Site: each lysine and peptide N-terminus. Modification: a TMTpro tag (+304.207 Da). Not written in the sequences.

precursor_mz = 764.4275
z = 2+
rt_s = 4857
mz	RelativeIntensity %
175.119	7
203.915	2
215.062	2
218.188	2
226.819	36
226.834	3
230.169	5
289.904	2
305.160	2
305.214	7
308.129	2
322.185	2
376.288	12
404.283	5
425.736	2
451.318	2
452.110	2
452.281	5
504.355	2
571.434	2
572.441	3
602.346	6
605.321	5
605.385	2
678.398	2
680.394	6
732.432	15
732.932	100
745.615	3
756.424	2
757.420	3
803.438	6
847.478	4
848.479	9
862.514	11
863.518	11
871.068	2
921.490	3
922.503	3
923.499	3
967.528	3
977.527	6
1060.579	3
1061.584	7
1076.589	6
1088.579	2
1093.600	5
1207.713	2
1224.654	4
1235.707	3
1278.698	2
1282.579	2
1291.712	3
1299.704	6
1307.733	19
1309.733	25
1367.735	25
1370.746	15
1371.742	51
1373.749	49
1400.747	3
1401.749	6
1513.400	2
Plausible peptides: {"FVEGGQ(+0.98)LGIFR": "likely"}
Observed mass: 1526.840 Da
Annotation:
  848.479 y8
  175.119 y1
  305.214 cleaved tag
  977.527 y9
  680.394 b3
  1076.589 y10
  452.281 b1
  1093.600 b8
  923.499 b6
  305.160 y2-NH3
  605.385 y5
  322.185 y2

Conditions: The proteins had been digested by trypsin. Acquired on Orbitrap Fusion Lumos.